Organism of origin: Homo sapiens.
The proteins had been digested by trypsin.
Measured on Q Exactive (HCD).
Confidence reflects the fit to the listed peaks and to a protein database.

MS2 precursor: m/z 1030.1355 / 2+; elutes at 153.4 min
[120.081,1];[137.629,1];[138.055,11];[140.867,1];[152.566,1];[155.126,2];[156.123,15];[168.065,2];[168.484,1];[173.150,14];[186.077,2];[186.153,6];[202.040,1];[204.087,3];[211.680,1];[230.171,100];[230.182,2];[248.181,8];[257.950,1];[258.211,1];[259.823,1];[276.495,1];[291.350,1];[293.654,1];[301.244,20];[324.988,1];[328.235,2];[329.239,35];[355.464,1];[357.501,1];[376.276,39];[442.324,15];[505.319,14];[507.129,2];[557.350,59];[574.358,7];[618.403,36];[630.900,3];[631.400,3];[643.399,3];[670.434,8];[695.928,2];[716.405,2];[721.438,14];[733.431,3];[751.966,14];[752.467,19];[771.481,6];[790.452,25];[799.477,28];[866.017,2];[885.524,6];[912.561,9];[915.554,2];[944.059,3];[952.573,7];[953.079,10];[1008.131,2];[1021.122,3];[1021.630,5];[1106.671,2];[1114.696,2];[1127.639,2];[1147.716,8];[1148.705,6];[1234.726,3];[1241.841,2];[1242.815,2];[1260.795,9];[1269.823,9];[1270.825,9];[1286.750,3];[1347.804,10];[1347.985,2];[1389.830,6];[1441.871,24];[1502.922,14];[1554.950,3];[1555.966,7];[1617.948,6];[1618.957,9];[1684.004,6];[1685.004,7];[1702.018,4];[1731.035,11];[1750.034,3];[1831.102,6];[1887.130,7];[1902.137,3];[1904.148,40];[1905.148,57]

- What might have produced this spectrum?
  (tmt)-VLDLELK(tmt)GDIEK(tmt), probability 0.99

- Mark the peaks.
  376.276  y1
505.319  y2
618.403  y3
733.431  y4
790.452  y5
1147.716  y6
574.358  y6(2+)
1260.795  y7
630.900  y7(2+)
1389.830  y8
1502.922  y9
751.966  y9(2+)
1617.948  y10
1731.035  y11
866.017  y11(2+)
329.239  b1
442.324  b2
557.350  b3
670.434  b4
799.477  b5
912.561  b6
1269.823  b7
1441.871  b9
721.438  b9(2+)
1554.950  b10
1684.004  b11
716.405  y4-NH3
301.244  a1
771.481  a5
1021.122  precursor-H2O(2+)
1021.630  precursor-NH3(2+)
643.399  internal LK(tmt)GD
230.171  tag ion
631.400  y7(2+) isotope
752.467  y9(2+) isotope
1270.825  b7 isotope
1618.957  y10 isotope
1685.004  b11 isotope

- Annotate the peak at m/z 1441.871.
  The peak at m/z 1441.871 is b9: the first 9 residues (VLDLELKGD), charge 1+.

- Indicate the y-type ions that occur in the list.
  y1, y2, y3, y4, y5, y6, y7, y8, y9, y10 and y11.

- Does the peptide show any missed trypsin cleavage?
  It contains 1, located after K7.

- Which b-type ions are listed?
  b1, b2, b3, b4, b5, b6, b7, b9, b10 and b11.